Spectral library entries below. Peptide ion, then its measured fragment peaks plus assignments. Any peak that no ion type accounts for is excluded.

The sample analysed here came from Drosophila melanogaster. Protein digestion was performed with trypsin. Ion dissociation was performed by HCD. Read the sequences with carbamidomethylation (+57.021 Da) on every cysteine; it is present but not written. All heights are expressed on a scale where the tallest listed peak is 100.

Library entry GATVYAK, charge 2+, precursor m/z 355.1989
101.07 77 [a2]
129.07 38 [b2]
129.10 59 [y1-H2O]
130.09 28 [y1-NH3]
136.08 22 [imm Y]
147.11 58 [y1]
200.14 10 [y2-H2O]
201.12 27 [y2-NH3]
212.10 10 [b3-H2O]
218.15 51 [y2]
230.11 9 [b3]
263.14 6 [int VY]
311.17 8 [b4-H2O]
317.68 8 [y6-H2O^2]
346.20 14 [precursor-H2O^2]
364.19 16 [y3-NH3]
381.21 100 [y3]
480.28 40 [y4]
581.33 54 [y5]
Reliability: 0.99

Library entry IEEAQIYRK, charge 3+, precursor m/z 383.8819
101.07 22 [imm Q]
102.06 20 [imm E]
129.10 100 [y1-H2O]
136.08 25 [imm Y]
147.11 26 [y1]
215.14 43 [a2]
303.22 23 [y2]
311.14 22 [int EAQ-H2O]
329.15 19 [int EAQ]
345.70 19 [y5-NH3^2]
389.73 19 [y6^2]
466.28 89 [y3]
509.77 21 [y8-H2O^2]
579.37 86 [y4]
690.40 19 [y5-NH3]
707.42 49 [y5]
778.46 61 [y6]
Reliability: 0.99

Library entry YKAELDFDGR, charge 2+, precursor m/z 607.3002
120.08 39 [imm F]
136.08 31 [imm Y]
175.12 23 [y1]
232.14 47 [y2]
275.14 12 [b2-NH3]
292.17 20 [b2]
363.20 12 [b3]
494.24 15 [y4]
609.27 17 [y5]
722.35 22 [y6]
851.39 27 [y7]
922.43 100 [y8]
Reliability: 0.99

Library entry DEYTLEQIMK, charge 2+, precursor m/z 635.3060
101.07 13 [imm Q]
129.10 23 [y1-H2O]
130.09 15 [y1-NH3]
136.08 100 [imm Y]
147.11 24 [y1]
217.08 72 [a2]
237.12 13 [int YT-CO]
242.15 14 [int QI]
245.08 78 [b2]
258.11 17 [int EQ]
265.12 14 [int YT]
278.15 27 [y2]
371.19 16 [int LEQ]
391.24 14 [y3]
491.18 11 [b4-H2O]
519.30 15 [y4]
648.34 39 [y5]
761.43 45 [y6]
862.47 60 [y7]
1025.54 40 [y8]
Reliability: 0.99